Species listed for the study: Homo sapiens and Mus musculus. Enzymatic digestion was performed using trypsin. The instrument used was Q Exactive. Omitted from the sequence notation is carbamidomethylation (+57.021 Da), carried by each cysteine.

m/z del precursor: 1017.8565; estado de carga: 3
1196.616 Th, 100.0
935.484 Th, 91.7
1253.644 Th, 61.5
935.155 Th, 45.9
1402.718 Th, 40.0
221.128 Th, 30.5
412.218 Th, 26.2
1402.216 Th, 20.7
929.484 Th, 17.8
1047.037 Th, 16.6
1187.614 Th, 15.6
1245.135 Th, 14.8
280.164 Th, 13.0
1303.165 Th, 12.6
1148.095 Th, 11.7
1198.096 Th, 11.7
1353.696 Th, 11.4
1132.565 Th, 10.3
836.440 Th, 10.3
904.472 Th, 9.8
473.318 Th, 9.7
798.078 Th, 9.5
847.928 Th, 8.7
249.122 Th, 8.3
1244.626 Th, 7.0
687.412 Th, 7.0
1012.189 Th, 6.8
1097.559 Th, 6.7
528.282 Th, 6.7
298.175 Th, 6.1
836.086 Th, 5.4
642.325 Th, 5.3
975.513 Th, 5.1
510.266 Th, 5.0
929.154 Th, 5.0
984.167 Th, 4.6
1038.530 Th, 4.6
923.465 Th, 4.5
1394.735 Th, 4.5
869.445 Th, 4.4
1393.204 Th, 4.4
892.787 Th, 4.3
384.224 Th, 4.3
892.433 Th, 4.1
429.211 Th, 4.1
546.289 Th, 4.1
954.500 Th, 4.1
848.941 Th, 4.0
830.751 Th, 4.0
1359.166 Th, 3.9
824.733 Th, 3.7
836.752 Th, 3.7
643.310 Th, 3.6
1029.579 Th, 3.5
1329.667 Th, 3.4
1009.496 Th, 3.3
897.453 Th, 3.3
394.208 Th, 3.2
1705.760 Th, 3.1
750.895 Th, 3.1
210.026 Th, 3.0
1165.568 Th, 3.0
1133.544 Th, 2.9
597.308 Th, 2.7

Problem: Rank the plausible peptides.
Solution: TFPTVNPTTGEVIGHVAEGDRADVDRAVK (prob. 0.99)

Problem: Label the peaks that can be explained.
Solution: a2 at 221.128; b2 at 249.122; internal PTV-H2O at 280.164; internal PTV at 298.175; internal PTVN at 412.218; b4-H2O at 429.211; y4 at 473.318; b5-H2O at 528.282; b5 at 546.289; b6-H2O at 642.325; b6-NH3 at 643.310; y6 at 687.412; y14++ at 750.895; y16++ at 847.928; y17++ at 904.472; y28+++ at 984.167; precursor-NH3+++ at 1012.189; y9 at 1029.579; y20-NH3++ at 1038.530; y20++ at 1047.037; y21++ at 1097.559; y22++ at 1148.095; y23-H2O++ at 1187.614; y23++ at 1196.616; b12 at 1244.626; y24-NH3++ at 1245.135; y24++ at 1253.644; y25++ at 1303.165; y26++ at 1353.696; b26-H2O++ at 1359.166; y27-H2O++ at 1393.204; y27++ at 1402.216; y27++ 13C at 1402.718